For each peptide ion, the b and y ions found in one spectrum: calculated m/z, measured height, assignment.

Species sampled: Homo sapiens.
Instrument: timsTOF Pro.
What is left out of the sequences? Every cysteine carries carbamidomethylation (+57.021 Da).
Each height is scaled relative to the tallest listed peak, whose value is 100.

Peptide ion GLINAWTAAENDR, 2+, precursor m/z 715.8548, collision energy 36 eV
404.189 (70) (y3); 604.269 (81) (y5); 675.306 (44) (y6); 776.353 (74) (y7); 962.433 (100) (y8);
1033.470 (62) (y9); 1147.513 (57) (y10)

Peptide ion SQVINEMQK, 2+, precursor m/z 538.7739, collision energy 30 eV
216.098 (96) (b2); 315.166 (66) (b3); 406.212 (52) (y3); 535.254 (57) (y4); 649.297 (100) (y5);
762.381 (40) (y6); 861.450 (97) (y7); 930.435 (24) (b8); 989.508 (14) (y8)

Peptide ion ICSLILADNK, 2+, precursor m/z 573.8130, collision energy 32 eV
274.122 (24) (b2); 361.154 (97) (b3); 376.183 (58) (y3); 447.220 (48) (y4); 474.238 (35) (b4);
560.304 (100) (y5); 673.388 (35) (y6); 786.472 (52) (y7); 873.504 (93) (y8); 1000.513 (48) (b9);
1033.535 (56) (y9)